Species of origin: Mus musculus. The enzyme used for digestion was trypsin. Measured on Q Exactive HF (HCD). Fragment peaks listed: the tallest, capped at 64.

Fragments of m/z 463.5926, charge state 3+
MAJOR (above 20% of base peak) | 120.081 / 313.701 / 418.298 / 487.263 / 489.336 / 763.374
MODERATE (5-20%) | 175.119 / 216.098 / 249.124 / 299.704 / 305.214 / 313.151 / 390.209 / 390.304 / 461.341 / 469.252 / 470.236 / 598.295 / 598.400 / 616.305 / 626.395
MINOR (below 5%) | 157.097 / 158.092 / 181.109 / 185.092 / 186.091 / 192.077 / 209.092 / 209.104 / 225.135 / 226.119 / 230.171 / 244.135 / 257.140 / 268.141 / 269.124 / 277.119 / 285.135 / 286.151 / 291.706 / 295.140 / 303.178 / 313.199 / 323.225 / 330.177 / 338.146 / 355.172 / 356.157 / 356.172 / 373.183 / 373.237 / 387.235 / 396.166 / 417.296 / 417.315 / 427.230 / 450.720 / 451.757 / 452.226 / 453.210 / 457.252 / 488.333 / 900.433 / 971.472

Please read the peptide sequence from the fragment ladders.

The precursor ion (m/z 463.5926, charge 3+) has a neutral mass of 1387.756 Da.

The y-ion series, read from the C-terminus, with a start of 19.018 (water plus a proton):
y1 175.119: +156.101 = R
y2 303.178: +128.059 = Q
y3 390.209: +87.031 = S
y4 487.263: +97.054 = P
y5 616.305: +129.042 = E
y6 763.374: +147.069 = F
y7 900.433: +137.059 = H
y8 971.472: +71.039 = A
From the last y ion to the whole peptide (MH+): 417.29 = L/I with the terminal +304.21

b-ion series, N-terminus onward, starting at 1.007 (a proton):
b1 418.298: +417.291 = L/I with the terminal +304.21
b2 489.336: +71.038 = A
b3 626.395: +137.059 = H

Result: [TMTpro]-LAHFEPSQR, 1387.753 Da (calculated). The steps do not tell L from I, so the letters chosen there are not shown by the ladders.

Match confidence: 99%
Assigned peaks: y1 (175.119), y2 (303.178), y3 (390.209), y4 (487.263), y4 2+ (244.135), y5 (616.305), y6 (763.374), y7 (900.433), y7 2+ (450.720), y8 (971.472), b1 (418.298), b2 (489.336), b3 (626.395), b3 2+ (313.701), b4 2+ (387.235), b5 2+ (451.757), y1-NH3 (158.092), y2-NH3 (286.151), y3-NH3 (373.183), y4-H2O (469.252), y4-NH3 (470.236), y5-H2O (598.295), a1 (390.304), a2 (461.341), a3 (598.400), internal PS-CO (157.097), internal AH-CO (181.109), internal PS (185.092), internal AH (209.104), internal SQ (216.098), internal FE-CO (249.124), internal HF-CO (257.140), internal FE (277.119), internal HF (285.135), internal PSQ-H2O (295.140), internal PSQ (313.151), internal AHF (356.172), immonium F (120.081), intact tag (305.214)